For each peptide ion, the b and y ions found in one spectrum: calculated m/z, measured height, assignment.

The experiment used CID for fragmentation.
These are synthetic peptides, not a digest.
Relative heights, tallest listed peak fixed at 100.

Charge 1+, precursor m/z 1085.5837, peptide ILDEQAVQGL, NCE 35
317.182 1 y3+
342.202 2 b3+
416.250 1 y4+
471.245 2 b4+
487.287 2 y5+
599.304 11 b5+
615.346 5 y6+
670.341 29 b6+
744.389 2 y7+
769.409 100 b7+
859.416 3 y8+
897.468 93 b8+
954.489 44 b9+
972.500 2 y9+

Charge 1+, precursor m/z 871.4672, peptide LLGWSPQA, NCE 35
284.197 1 b3+
315.166 100 y3+
402.198 50 y4+
470.276 3 b4+
557.308 34 b5+
588.278 6 y5+
645.299 15 y6+
654.361 6 b6+
758.383 3 y7+
782.420 48 b7+

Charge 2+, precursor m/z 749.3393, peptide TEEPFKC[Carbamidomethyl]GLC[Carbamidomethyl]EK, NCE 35
231.098 8 b2+
276.155 7 y2+
360.140 7 b3+
436.186 12 y3+
446.697 1 b7++
447.712 5 y7++
457.193 1 b4+
521.246 7 y8++
531.750 1 b9++
549.270 4 y4+
569.773 100 y9++
604.261 4 b5+
606.292 19 y5+
611.765 1 b10++
634.294 55 y10++
676.286 2 b11++
698.815 3 y11++
732.356 3 b6+
766.322 40 y6+
892.387 4 b7+
894.417 25 y7+
949.408 1 b8+
1041.486 10 y8+
1062.492 7 b9+
1138.538 84 y9+
1222.523 5 b10+
1267.581 9 y10+
1351.566 10 b11+
1396.624 1 y11+

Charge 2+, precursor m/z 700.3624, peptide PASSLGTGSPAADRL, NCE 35
256.129 6 b3+
288.203 8 y2+
343.161 5 b4+
365.198 1 y7++
403.230 5 y3+
444.233 1 y9++
456.245 12 b5+
472.743 1 y10++
474.267 6 y4+
513.267 3 b6+
529.285 1 y11++
545.304 2 y5+
572.801 2 y12++
614.314 3 b7+
616.318 5 y13++
634.815 15 b14++
642.357 49 y6+
651.836 1 y14++
671.336 1 b8+
729.389 18 y7+
758.368 6 b9+
786.410 50 y8+
855.421 1 b10+
887.458 28 y9+
926.458 17 b11+
944.480 100 y10+
997.495 2 b12+
1057.564 14 y11+
1112.522 6 b13+
1144.596 9 y12+
1231.628 15 y13+
1268.623 1 b14+
1302.665 2 y14+